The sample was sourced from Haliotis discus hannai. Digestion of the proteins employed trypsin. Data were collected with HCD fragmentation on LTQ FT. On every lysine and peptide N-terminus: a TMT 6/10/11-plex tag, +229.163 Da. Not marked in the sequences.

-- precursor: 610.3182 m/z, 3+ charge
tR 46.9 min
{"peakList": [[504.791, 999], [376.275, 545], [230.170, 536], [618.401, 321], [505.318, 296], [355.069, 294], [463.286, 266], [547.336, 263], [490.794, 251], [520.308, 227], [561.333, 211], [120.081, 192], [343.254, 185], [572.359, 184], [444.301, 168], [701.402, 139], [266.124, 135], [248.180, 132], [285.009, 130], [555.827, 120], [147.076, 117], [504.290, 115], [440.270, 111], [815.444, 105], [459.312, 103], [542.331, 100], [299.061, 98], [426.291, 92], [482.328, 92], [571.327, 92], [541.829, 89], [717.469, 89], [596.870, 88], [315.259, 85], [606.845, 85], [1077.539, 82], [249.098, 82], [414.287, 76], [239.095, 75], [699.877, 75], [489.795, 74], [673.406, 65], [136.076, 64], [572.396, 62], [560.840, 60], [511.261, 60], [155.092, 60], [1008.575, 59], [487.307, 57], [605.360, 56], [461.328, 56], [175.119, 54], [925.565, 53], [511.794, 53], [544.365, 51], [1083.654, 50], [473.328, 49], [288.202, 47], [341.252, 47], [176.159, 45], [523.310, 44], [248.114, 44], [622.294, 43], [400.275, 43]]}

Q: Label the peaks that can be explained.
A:
- intact tag, 230.170
- imm F, 120.081
- b1, 343.254
- b3, 572.359
- b2, 444.301
- b4, 701.402
- y1, 147.076
- b5, 815.444
- b2-H2O, 426.291
- a1, 315.259
- b7, 1077.539
- a4, 673.406
- y4, 511.261
- a3, 544.365
- y5-NH3, 622.294

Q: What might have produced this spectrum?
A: LTQENFDLQHQVQ, near certain